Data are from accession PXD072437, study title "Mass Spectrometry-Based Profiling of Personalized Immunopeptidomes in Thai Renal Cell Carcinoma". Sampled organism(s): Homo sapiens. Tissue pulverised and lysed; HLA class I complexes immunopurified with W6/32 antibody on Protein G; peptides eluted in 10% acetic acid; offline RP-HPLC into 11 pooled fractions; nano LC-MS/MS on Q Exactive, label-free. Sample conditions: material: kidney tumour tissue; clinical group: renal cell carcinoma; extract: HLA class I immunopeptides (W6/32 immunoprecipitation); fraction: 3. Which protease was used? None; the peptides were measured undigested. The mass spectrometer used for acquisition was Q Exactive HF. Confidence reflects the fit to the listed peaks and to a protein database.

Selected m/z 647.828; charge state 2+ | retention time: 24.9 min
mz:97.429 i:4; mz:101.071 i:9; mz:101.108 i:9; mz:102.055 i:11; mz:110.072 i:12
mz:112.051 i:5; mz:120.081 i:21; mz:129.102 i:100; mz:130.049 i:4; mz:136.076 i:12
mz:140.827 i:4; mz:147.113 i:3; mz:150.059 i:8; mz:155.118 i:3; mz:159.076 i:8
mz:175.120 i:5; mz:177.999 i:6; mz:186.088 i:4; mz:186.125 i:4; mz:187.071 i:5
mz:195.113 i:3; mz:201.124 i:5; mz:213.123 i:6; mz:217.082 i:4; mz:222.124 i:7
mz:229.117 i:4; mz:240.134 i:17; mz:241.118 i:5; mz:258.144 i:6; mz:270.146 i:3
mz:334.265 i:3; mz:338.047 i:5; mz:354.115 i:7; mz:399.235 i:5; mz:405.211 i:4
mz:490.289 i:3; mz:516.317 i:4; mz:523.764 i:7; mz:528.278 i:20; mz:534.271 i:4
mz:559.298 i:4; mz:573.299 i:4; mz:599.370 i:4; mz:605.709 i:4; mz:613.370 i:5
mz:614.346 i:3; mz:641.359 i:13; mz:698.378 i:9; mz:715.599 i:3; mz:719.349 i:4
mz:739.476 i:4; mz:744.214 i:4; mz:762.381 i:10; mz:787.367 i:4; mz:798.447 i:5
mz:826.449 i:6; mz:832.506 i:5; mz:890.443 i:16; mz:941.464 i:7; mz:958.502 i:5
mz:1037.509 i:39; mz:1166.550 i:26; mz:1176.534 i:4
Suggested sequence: KEFQDLREVM (prob. 0.99)
PTMs: none | Matched intensity: 37% | Bonds covered: 7 of 9 | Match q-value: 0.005 | Taxon: Homo sapiens | Measured neutral mass: 1293.641 Da | Residues whose order the peaks leave open: D5-L6, R7-E8
Identified fragments: 101.071 immonium Q; 101.108 a1; 102.055 immonium E; 120.081 immonium F; 150.059 y1; 240.134 b2-H2O; 241.118 b2-NH3; 258.144 b2; 399.235 int LRE; 405.211 b3; 523.764 b8^2+; 534.271 y4; 573.299 b9^2+; 762.381 y6; 890.443 y7; 1037.509 y8; 1166.550 y9